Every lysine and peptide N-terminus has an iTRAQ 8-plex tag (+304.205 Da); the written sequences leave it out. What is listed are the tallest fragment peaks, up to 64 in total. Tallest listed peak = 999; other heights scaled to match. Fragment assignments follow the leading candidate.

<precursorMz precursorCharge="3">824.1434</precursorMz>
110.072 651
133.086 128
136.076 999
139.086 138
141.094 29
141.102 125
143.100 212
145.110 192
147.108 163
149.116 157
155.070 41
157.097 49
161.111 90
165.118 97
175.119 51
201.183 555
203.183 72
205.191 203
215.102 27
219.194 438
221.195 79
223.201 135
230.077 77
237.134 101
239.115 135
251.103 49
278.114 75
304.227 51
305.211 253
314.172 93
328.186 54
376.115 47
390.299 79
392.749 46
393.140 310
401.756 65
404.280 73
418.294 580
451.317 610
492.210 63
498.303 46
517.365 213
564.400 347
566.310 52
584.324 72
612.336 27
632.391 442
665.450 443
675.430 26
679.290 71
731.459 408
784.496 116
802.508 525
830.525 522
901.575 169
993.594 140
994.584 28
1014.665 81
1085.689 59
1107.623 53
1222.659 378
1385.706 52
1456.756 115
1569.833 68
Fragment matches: 451.317 is y(1) +K, 564.400 is y(2) +I, 665.450 is y(3) +T, 802.508 is y(4) +H, 401.756 is y(4) 2+, 901.575 is y(5) +V, 1014.665 is y(6) +L, 1085.689 is y(7) +A, 418.294 is b(1) +I, 517.365 is b(2) +V, 632.391 is b(3) +D, 731.459 is b(4) +V, 830.525 is b(5) +V, 993.594 is b(6) +Y, 1107.623 is b(7) +N, 1222.659 is b(8) +D, 1385.706 is b(9) +Y, 1456.756 is b(10) +A, 1569.833 is b(11) +L, 784.496 is y(4)-H2O, 392.749 is y(4)-H2O 2+, 390.299 is a(1), 215.102 is internal VD, 230.077 is internal ND, 237.134 is internal VH, 239.115 is internal HT, 278.114 is internal YN, 314.172 is internal VDV, 393.140 is internal YND, 492.210 is internal VYND, 110.072 is immonium H, 136.076 is immonium Y, 305.211 is cleaved tag
ID: IVDVVYNDYALVHTIK
Confidence in the match: 0.99
Matched intensity: 70%
Bonds covered: 15 of 15

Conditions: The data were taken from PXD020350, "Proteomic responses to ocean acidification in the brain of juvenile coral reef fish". The sample was sourced from Acanthochromis polyacanthus. Sample conditions: material: whole brain; time: juvenile, 5 weeks old; extract: protein, tryptic peptides, SCX fractionated; mixed channels: control and elevated CO2 (short-term, long-term, inter-generational) for sensitive and tolerant parental phenotypes. The sample was digested using trypsin. Measured on Q Exactive HF.